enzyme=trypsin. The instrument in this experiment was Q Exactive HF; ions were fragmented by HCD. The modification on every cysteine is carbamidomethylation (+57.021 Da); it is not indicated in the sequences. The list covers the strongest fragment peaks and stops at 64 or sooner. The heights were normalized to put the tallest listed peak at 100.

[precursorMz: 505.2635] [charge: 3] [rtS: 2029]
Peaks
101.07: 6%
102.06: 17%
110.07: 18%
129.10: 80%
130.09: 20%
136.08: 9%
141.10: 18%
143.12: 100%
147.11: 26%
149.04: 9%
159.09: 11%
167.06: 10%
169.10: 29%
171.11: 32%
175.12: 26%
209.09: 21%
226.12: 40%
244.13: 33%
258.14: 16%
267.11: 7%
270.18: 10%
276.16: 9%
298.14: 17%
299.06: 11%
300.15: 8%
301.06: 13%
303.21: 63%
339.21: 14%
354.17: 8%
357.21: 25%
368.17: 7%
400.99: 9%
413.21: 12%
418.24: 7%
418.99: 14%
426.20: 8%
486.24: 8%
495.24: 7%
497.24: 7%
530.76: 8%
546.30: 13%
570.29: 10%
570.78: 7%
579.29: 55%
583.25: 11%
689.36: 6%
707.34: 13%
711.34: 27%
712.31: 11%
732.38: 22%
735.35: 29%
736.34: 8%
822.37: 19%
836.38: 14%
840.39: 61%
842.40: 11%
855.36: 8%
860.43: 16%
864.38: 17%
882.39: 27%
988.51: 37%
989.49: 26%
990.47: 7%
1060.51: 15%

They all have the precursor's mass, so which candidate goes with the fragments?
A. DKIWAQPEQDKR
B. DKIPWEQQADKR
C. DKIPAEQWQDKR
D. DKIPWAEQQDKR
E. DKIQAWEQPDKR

The answer is C. b and y ions with a match: 7 for A, 8 for B, 12 for C, 9 for D and 6 for E.

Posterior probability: 99%
Fragment ions: 101.07 [Q immonium], 102.06 [E immonium], 159.09 [W immonium], 175.12 [y1], 226.12 [b2-H2O], 244.13 [b2], 298.14 [int(PAE)], 303.21 [y2], 339.21 [b3-H2O], 357.21 [b3], 418.24 [y3], 426.20 [int(PAEQ)], 486.24 [y7-H2O 2+], 495.24 [y7 2+], 530.76 [y8 2+], 546.30 [y4], 570.29 [y9-H2O 2+], 570.78 [y9-NH3 2+], 579.29 [y9 2+], 732.38 [y5], 860.43 [y6], 1060.51 [y8]